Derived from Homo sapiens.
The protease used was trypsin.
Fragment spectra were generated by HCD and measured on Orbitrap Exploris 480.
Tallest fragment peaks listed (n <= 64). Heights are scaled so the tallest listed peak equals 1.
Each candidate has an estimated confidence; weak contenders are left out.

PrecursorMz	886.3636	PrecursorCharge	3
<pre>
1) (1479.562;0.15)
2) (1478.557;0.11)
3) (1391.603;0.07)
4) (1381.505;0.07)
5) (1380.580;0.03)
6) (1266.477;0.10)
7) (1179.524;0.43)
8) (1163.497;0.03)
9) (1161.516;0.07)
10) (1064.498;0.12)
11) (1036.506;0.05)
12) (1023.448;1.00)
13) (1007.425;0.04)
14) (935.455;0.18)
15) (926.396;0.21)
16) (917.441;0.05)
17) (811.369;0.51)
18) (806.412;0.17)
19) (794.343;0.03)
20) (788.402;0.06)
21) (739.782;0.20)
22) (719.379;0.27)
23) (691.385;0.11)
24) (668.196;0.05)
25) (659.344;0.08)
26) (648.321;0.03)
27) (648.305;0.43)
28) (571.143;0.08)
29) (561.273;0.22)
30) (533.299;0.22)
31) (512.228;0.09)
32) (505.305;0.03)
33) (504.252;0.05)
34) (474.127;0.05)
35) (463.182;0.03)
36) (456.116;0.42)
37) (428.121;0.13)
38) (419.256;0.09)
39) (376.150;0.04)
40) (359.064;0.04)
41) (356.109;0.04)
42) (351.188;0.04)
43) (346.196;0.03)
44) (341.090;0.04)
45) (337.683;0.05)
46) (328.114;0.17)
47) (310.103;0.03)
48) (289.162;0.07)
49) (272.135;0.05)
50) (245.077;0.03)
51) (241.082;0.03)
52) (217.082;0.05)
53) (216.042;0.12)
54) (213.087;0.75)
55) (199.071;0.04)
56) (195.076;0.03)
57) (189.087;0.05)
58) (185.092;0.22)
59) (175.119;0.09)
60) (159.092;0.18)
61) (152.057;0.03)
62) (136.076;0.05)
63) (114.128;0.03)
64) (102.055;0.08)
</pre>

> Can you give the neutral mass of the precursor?
The calculation (m/z − 1.00728) × 3 returns 2656.069 Da.

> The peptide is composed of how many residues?
It has 19 residues.

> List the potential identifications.
(+304.21)-NNWSEEDPDY(+79.97)PDYSGSQNR, confident, 99%

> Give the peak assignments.
102.06: immonium E
136.08: immonium Y
159.09: immonium W
175.12: y_1
185.09: int. DP-CO
189.09: int. SE-CO
199.07: int. SE-H2O
213.09: int. DP
216.04: immonium Y(ph)
217.08: int. SE
245.08: int. ED
272.14: y_2-NH3
289.16: y_2
328.11: int. DPD
341.09: int. Y(+79.97)P
359.06: int. DY(+79.97)
376.15: int. PDY
419.26: b_1
456.12: int. PDY(+79.97)
463.18: int. PDYS
504.25: y_4
505.31: a_2
512.23: y_9 2+
533.30: b_2
561.27: y_5
571.14: int. DPDY(+79.97)
648.31: y_6
668.20: int. PDY(+79.97)PD
691.39: a_3
719.38: b_3
739.78: y_12 2+
788.40: b_4-H2O
794.34: y_7-NH3
806.41: b_4
811.37: y_7
917.44: b_5-H2O
926.40: y_8
935.46: b_5
1023.45: y_9
1036.51: a_6
1064.50: b_6
1161.52: b_7-H2O
1179.52: b_7
1266.48: y_10
1381.51: y_11
1391.60: b_9
1478.56: y_12
1479.56: y_12 iso1

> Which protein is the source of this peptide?
Transmembrane channel-like protein 5 (TMC5, Q6UXY8), residues 7 to 25.